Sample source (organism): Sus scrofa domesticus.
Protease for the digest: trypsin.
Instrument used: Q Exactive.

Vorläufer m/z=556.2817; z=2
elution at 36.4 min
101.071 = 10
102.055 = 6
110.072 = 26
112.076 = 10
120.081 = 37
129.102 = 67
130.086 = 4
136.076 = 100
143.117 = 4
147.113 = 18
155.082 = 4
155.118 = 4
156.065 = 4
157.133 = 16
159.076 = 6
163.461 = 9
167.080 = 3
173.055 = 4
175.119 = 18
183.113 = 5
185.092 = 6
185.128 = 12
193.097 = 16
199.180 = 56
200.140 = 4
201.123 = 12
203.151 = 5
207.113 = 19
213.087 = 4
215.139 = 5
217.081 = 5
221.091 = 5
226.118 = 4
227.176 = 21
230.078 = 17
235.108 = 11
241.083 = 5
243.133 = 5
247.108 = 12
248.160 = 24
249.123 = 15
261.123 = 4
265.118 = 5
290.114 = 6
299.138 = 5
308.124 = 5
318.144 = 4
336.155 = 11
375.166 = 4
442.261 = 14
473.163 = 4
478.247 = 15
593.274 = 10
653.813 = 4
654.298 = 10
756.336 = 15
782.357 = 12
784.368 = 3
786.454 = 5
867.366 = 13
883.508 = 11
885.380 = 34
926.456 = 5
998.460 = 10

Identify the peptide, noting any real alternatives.
- LLEYDTETK, 99%

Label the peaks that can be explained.
147.113 y(1) | 248.160 y(2) | 478.247 y(4) | 593.274 y(5) | 756.336 y(6) | 885.380 y(7) | 998.460 y(8) | 227.176 b(2) | 129.102 y(1)-H2O | 130.086 y(1)-NH3 | 867.366 y(7)-H2O | 199.180 a(2) | 102.055 immonium E | 136.076 immonium Y

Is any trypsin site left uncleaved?
Count: 0.